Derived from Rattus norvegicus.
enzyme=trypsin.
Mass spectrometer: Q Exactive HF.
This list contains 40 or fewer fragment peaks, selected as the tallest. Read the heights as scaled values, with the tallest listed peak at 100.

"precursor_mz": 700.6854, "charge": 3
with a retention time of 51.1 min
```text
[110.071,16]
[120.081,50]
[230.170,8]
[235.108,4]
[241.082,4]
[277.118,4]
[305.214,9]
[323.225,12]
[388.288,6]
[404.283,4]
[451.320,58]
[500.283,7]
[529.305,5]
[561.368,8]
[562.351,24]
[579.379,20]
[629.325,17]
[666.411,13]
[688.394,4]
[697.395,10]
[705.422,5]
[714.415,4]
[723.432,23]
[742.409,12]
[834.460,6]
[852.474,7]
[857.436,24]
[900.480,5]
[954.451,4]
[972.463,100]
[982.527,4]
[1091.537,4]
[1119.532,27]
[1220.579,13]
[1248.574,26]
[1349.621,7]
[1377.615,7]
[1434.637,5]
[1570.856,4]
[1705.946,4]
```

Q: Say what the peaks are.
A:
451.320  y1 +K[TMTpro]
579.379  y2 +Q
666.411  y3 +S
723.432  y4 +G
852.474  y5 +E
500.283  b4
629.325  b5 +E
742.409  b6 +L
857.436  b7 +D
972.463  b8 +D
1119.532  b9 +F
1248.574  b10 +E
1377.615  b11 +E
1434.637  b12 +G
561.368  y2-H2O
562.351  y2-NH3
705.422  y4-H2O
834.460  y5-H2O
954.451  b8-H2O
714.415  a6
1091.537  a9
1220.579  a10
1349.621  a11
277.118  internal-FE
120.081  immonium F
305.214  intact tag

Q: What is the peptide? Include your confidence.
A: TRLEELDDFEEGSQK[TMTpro] 99%

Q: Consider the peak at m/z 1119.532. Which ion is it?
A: m/z 1119.532 corresponds to b9, i.e. the first 9 residues (TRLEELDDF), charge 1+.

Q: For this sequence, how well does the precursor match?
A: The calculated m/z is 700.6854, so the error is 0.0 ppm.

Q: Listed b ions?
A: b4, b5, b6, b7, b8, b9, b10, b11 and b12.